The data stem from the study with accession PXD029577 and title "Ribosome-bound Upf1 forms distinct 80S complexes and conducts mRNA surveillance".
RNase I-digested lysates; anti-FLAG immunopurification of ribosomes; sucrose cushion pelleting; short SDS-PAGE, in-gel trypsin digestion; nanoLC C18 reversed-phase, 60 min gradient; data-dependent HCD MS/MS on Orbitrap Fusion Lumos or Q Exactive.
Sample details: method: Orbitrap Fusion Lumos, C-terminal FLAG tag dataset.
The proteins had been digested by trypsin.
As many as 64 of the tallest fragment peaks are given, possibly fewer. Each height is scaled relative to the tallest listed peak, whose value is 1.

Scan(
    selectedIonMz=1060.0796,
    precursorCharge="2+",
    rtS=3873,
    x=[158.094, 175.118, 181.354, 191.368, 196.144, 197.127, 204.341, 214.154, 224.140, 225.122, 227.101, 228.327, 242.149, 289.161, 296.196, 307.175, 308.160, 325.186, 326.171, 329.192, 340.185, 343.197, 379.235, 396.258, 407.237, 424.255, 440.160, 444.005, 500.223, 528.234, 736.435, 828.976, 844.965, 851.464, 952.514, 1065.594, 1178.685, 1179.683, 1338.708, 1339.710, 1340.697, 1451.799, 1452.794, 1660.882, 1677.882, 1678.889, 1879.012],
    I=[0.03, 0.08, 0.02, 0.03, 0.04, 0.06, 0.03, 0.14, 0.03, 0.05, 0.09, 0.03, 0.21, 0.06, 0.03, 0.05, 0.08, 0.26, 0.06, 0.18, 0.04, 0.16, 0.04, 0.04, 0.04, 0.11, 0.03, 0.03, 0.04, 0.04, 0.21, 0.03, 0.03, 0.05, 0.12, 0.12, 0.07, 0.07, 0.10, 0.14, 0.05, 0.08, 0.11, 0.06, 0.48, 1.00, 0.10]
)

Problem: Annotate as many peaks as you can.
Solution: y_1 +R 175.12, y_6 736.44, y_7 +D 851.46, y_8 +T 952.51, y_9 +L 1065.59, y_10 +L 1178.69, y_11 +C(+57.02) 1338.71, y_12 +L 1451.80, y_14 +PE 1677.88, b_2 +QL 242.15, b_3 +T 343.20, y_1-17 158.09, y_14-17 1660.88, b_2-18 224.14, b_2-17 225.12, b_3-18 325.19, b_3-17 326.17, b_4-18 424.26, a_2 214.15, int(VP) 197.13, int(PE) 227.10, int(PEL) 340.19, y_10 13C 1179.68, y_11 13C 1339.71, y_12 13C 1452.79

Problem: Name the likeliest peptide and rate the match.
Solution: QLTVPELC(+57.02)LLTDSFILTR 99%